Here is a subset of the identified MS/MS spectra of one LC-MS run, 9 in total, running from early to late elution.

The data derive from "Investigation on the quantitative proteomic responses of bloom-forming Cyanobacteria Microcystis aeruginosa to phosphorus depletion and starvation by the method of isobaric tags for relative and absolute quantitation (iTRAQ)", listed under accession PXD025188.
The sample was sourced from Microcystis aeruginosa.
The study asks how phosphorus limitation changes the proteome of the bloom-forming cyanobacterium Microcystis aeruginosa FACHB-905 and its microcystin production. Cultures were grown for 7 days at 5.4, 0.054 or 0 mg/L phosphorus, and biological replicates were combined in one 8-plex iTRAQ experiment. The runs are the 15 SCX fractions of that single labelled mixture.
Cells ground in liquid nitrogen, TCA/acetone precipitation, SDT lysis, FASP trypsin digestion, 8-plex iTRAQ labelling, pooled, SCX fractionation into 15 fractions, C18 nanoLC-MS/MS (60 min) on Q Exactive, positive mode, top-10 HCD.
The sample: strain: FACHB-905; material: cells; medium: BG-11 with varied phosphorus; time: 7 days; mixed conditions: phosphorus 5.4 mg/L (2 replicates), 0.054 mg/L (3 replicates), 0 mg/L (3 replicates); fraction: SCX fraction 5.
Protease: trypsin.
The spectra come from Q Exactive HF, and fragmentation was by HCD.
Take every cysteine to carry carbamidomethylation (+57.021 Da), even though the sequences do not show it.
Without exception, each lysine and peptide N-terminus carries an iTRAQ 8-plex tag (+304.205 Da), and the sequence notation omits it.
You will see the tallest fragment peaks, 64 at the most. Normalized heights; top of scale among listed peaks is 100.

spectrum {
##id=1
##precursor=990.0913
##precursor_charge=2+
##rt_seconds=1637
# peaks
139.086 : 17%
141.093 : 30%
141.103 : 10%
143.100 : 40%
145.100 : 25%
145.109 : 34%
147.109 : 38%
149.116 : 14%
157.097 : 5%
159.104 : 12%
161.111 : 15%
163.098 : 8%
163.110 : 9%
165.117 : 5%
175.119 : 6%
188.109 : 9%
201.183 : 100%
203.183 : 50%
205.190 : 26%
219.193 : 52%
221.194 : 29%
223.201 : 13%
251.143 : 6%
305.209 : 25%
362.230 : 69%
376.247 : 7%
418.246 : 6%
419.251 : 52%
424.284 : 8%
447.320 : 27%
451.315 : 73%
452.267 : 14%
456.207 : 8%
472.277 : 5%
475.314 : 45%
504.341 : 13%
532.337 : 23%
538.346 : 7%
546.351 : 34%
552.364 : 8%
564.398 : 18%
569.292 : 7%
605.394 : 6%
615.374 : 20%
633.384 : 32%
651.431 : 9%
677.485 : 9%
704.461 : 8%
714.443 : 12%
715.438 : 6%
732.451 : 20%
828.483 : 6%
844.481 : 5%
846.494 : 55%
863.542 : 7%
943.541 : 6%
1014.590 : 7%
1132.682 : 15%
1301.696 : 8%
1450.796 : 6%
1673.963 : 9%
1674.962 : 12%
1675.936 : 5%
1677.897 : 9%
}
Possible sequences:
  GIASVNPATGEILK at M+1 (secure)
Theoretical neutral mass: 1977.1720 Da
Cleavages seen: 12 of 13
Order taken from the database: G10-E11
Ion assignments:
y1: 451.315
b1: 362.230
b6: 846.494
b2: 475.314
b3: 546.351
b4: 633.384
a2: 447.320
intact tag: 305.209
b4-18: 615.374
b5: 732.451
y2: 564.398
y8: 1132.682
b5-18: 714.443
y3: 677.485
PATGE internal: 456.207
a5: 704.461
b11: 1301.696
PATGEI internal: 569.292
b8: 1014.590
y5: 863.542
b7: 943.541
b6-18: 828.483

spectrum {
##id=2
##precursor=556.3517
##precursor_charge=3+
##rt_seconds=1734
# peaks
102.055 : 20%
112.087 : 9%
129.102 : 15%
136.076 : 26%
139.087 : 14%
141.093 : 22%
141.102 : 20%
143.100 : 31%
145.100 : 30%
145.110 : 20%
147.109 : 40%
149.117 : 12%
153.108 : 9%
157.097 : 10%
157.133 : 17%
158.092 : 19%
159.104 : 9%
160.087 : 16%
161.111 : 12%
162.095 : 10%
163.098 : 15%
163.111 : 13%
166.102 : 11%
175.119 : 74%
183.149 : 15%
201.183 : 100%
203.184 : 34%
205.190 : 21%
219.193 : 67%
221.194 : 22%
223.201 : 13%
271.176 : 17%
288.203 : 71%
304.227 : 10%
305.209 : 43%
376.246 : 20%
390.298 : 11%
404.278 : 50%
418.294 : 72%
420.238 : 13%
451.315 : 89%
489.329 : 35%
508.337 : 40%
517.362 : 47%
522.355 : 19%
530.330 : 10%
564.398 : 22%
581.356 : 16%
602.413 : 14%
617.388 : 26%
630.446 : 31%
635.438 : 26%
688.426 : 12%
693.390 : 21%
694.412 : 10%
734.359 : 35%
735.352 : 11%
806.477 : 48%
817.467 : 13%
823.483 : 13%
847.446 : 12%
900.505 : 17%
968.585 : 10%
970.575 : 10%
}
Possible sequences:
  IAQAETIALK at M+1 (secure)
Theoretical neutral mass: 1665.0286 Da
Cleavages seen: 8 of 9
Order taken from the database: T6-I7
Ion assignments:
y1: 451.315
b1: 418.294
intact tag: 305.209
b2: 489.329
y3: 635.438
b3: 617.388
y2: 564.398
immonium E: 102.055
b6-18: 900.505
b5: 817.467
b4: 688.426
a1: 390.298

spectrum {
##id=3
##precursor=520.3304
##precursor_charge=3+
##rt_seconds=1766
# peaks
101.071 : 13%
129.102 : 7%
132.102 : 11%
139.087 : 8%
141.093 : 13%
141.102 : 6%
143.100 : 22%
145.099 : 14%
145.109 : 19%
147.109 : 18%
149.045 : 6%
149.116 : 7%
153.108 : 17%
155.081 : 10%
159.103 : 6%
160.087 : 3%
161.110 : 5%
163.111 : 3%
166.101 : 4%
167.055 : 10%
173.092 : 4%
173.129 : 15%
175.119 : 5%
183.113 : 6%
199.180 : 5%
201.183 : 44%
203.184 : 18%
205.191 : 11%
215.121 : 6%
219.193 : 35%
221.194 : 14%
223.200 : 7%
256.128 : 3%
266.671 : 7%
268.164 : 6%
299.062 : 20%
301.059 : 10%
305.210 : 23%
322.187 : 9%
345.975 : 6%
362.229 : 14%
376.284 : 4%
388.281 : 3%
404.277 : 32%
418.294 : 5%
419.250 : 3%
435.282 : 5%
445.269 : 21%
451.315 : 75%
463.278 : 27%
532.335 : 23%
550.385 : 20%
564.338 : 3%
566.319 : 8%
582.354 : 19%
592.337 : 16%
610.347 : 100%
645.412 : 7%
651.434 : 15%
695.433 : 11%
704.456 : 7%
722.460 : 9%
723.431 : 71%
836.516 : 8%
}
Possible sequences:
  GTFIIATVK at M+1 (secure)
Theoretical neutral mass: 1556.9751 Da
Cleavages seen: 8 of 8
Order taken from the database: none
Ion assignments:
b3: 610.347
y1: 451.315
b4: 723.431
b2: 463.278
intact tag: 305.210
b2-18: 445.269
y2: 550.385
a3: 582.354
b3-18: 592.337
y3: 651.434
b1: 362.229
a4: 695.433
AT-18 internal: 155.081
y4: 722.460
b5: 836.516
y4-18: 704.456
a2: 435.282
AT internal: 173.092

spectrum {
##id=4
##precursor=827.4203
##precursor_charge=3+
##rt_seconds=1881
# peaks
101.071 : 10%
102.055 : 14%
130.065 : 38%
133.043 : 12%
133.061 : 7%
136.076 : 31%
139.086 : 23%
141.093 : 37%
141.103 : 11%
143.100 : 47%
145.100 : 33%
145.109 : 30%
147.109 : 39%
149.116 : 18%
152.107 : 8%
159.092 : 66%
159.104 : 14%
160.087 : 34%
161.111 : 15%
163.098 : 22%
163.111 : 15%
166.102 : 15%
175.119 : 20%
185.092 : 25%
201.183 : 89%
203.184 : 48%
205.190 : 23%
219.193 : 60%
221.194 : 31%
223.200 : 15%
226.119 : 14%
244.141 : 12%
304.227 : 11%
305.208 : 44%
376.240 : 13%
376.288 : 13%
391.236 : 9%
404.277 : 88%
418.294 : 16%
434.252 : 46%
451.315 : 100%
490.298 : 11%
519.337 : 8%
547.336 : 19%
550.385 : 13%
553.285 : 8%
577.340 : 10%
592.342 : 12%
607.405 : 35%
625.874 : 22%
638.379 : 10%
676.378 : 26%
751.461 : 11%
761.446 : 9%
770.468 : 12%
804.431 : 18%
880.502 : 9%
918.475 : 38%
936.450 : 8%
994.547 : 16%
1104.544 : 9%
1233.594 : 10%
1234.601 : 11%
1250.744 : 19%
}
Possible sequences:
  ELEQNWELDCSYGVK at M+2 (secure)
Theoretical neutral mass: 2477.2358 Da
Cleavages seen: 11 of 14
Order taken from the database: L8-S11
Ion assignments:
y1: 451.315
immonium W: 159.092
b1: 434.252
intact tag: 305.208
b5: 918.475
y3: 607.405
immonium Y: 136.076
b3: 676.378
b2: 547.336
b4: 804.431
immonium E: 102.055
y2: 550.385
immonium C(cam): 133.043
y4: 770.468
b7 isotope: 1234.601
b7: 1233.594
immonium Q: 101.071
b6: 1104.544
a2: 519.337

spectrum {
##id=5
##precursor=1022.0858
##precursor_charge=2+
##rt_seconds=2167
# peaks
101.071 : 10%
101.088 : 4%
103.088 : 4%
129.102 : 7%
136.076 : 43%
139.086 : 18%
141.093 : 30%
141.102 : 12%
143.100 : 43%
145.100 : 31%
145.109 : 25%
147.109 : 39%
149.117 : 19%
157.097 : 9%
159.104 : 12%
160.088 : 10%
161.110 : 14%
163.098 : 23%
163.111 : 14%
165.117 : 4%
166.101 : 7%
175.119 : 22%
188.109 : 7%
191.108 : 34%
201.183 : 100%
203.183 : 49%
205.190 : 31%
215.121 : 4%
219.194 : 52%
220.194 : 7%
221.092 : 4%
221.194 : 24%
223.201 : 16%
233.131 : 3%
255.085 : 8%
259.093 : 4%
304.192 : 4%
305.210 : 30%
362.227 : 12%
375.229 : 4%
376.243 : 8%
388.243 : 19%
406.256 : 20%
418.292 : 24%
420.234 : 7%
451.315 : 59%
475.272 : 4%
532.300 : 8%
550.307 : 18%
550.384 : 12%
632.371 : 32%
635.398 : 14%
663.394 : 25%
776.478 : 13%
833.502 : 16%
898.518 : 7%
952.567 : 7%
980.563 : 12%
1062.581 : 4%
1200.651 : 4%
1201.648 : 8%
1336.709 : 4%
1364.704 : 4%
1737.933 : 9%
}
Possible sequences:
  TSGLLGFYGYQVK at M+2 (secure)
Theoretical neutral mass: 2040.1505 Da
Cleavages seen: 10 of 12
Order taken from the database: S2-G3, Y10-Q11
Ion assignments:
y1: 451.315
immonium Y: 136.076
intact tag: 305.210
b4: 663.394
b1: 406.256
b3: 550.307
b6: 833.502
a4: 635.398
b5: 776.478
b7: 980.563
y2: 550.384
immonium Q: 101.071
b3-18: 532.300
b9 isotope: 1201.648
y5: 898.518
a7: 952.567
b9: 1200.651
b2-18: 475.272

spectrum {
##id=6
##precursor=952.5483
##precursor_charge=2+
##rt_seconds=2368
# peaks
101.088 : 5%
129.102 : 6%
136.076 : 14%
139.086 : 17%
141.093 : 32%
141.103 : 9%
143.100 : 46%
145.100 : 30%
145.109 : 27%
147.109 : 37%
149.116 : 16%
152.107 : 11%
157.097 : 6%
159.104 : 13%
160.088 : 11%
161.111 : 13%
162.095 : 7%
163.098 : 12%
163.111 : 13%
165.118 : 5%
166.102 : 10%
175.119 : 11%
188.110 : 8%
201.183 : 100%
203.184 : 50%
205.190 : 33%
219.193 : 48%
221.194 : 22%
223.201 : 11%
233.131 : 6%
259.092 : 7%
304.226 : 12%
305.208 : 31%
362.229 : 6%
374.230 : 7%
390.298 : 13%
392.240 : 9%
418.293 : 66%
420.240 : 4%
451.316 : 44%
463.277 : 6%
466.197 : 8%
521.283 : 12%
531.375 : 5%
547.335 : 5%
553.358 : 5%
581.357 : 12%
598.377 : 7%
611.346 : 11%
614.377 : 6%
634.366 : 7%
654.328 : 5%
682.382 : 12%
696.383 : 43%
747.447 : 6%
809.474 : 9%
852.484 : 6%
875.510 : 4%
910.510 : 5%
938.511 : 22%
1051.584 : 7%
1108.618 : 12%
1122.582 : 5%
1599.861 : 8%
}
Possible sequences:
  LYDLELGIACK at M+1 (secure)
Theoretical neutral mass: 1902.0746 Da
Cleavages seen: 10 of 10
Order taken from the database: none
Ion assignments:
b1: 418.293
y1: 451.316
b3: 696.383
intact tag: 305.208
b5: 938.511
immonium Y: 136.076
a1: 390.298
y3: 682.382
b2: 581.357
b7: 1108.618
y2: 611.346
b4: 809.474
b6: 1051.584
y5: 852.484
a2: 553.358
a5: 910.510

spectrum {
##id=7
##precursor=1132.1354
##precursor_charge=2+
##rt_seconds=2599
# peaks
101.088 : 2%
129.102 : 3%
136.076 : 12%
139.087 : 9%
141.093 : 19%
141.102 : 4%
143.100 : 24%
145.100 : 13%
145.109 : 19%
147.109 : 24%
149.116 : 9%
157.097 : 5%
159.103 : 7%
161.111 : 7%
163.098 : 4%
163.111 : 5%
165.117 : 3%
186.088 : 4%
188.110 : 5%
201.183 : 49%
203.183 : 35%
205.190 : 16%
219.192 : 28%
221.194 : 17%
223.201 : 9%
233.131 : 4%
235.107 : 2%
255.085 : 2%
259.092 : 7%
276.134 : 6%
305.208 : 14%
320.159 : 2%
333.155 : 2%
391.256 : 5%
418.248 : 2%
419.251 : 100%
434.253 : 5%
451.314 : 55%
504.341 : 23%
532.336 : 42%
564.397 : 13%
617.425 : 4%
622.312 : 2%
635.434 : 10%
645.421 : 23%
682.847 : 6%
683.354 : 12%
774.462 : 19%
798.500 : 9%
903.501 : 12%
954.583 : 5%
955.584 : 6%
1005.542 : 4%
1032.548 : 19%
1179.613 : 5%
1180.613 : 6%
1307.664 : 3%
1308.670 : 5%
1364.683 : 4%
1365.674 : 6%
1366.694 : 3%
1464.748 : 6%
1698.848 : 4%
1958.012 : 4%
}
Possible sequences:
  NILEEEFQGVYALK at M+2 (probable)
Theoretical neutral mass: 2260.2565 Da
Cleavages seen: 13 of 13
Order taken from the database: none
Ion assignments:
b1: 419.251
y1: 451.314
b2: 532.336
a2: 504.341
b3: 645.421
b4: 774.462
b6: 1032.548
intact tag: 305.208
y2: 564.397
immonium Y: 136.076
b5: 903.501
y3: 635.434
y4: 798.500
EE internal: 259.092
b7 isotope: 1180.613
FQ internal: 276.134
y6 isotope: 955.584
b8 isotope: 1308.670
y6: 954.583
b7: 1179.613
a1: 391.256
GV internal: 157.097
a3: 617.425
QG internal: 186.088
b9: 1364.683
GV-28 internal: 129.102
b8: 1307.664
GVY internal: 320.159
FQG internal: 333.155
YA internal: 235.107

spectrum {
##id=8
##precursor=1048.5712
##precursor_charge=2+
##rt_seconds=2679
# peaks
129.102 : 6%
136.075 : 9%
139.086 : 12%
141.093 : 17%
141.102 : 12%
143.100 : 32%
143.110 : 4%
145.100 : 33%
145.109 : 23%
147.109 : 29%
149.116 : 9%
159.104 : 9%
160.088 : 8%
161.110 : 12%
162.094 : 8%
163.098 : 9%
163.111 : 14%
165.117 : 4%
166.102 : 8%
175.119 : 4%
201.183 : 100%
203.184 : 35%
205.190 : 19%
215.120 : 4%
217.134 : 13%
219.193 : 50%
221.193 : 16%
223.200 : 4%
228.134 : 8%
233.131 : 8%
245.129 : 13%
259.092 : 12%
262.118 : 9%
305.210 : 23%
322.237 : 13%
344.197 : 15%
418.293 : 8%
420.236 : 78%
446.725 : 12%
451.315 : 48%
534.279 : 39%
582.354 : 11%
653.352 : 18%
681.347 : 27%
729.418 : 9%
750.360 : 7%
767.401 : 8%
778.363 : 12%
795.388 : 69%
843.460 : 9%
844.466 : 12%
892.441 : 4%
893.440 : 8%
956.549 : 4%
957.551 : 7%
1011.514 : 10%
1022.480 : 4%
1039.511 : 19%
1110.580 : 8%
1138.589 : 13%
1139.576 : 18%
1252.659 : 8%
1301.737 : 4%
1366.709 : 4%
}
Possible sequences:
  DNFNPFVINFMK at M+2 (secure)
Theoretical neutral mass: 2093.1229 Da
Cleavages seen: 11 of 11
Order taken from the database: none
Ion assignments:
b1: 420.236
b4: 795.388
y1: 451.315
b2: 534.279
b3: 681.347
intact tag: 305.210
b6: 1039.511
a3: 653.352
PFV internal: 344.197
y4 isotope: 844.466
b4-17: 778.363
y2: 582.354
a6: 1011.514
y4: 843.460
y3: 729.418
b5 isotope: 893.440
y5 isotope: 957.551
b6-17: 1022.480
b5: 892.441
y5: 956.549

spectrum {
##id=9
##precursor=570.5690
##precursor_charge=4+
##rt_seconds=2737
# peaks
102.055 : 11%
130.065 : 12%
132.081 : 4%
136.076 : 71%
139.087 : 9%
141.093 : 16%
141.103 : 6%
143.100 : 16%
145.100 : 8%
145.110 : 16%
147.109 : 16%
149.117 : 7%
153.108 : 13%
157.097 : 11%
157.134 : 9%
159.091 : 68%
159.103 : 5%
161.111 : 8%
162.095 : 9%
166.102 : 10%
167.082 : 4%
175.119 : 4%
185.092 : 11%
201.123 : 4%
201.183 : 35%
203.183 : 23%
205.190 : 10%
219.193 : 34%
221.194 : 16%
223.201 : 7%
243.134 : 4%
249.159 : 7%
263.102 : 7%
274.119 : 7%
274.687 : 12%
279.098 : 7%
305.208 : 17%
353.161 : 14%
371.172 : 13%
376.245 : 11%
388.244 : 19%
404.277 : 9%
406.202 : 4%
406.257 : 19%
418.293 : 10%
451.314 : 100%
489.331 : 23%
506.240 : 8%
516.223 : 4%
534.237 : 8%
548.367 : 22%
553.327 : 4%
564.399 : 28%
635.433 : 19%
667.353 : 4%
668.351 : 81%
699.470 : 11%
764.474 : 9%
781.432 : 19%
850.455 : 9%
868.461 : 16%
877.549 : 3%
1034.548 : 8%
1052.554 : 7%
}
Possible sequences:
  TFDLSPSWYIEALK at M+1 (secure)
Theoretical neutral mass: 2277.2506 Da
Cleavages seen: 11 of 13
Order taken from the database: P6-S7, W8-Y9
Ion assignments:
y1: 451.314
b3: 668.351
immonium Y: 136.076
immonium W: 159.091
y2: 564.399
b1: 406.257
b4: 781.432
y3: 635.433
intact tag: 305.208
b5: 868.461
immonium E: 102.055
SP-28 internal: 157.097
SP internal: 185.092
b5-18: 850.455
y4: 764.474
b7-18: 1034.548
FD internal: 263.102
b7: 1052.554
b2: 553.327
LS internal: 201.123
y5: 877.549